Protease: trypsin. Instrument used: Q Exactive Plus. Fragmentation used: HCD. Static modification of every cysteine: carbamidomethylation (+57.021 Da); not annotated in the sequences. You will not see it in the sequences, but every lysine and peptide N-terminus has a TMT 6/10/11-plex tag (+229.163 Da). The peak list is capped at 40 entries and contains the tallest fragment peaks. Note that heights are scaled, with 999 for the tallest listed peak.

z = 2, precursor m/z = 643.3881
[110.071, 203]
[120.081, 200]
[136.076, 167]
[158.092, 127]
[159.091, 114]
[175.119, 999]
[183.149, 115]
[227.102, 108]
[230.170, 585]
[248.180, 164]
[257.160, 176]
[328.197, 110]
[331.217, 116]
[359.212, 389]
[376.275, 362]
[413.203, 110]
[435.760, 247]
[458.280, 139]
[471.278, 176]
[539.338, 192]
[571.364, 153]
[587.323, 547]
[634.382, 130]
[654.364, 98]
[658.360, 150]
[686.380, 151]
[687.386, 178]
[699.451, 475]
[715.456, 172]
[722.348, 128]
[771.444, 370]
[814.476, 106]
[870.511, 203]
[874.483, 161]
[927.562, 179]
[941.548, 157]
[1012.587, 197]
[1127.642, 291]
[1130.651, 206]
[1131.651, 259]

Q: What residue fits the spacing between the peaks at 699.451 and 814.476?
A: With a residue mass of 115.027, aspartate (D) matches the gap of 115.025.

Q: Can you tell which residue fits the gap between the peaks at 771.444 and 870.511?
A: The interval measures 99.067 and matches valine (V), residue mass 99.068.

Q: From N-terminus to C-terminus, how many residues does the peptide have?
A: Its length is 10 residues.

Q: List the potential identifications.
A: ELDALVAAVR
Reliability: almost certain, 99%

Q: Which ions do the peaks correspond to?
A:
- 158.092: y1-NH3
- 175.119: y1
- 230.170: tag ion
- 257.160: y2-NH3
- 328.197: y3-NH3
- 331.217: a1
- 359.212: b1
- 587.323: b3
- 634.382: precursor-H2O^2
- 658.360: b4
- 699.451: y7
- 771.444: b5
- 814.476: y8
- 870.511: b6
- 927.562: y9
- 941.548: b7
- 1012.587: b8

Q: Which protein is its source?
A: Biotin synthase (bioB, A0ABX6NMF4), residues 96 to 105.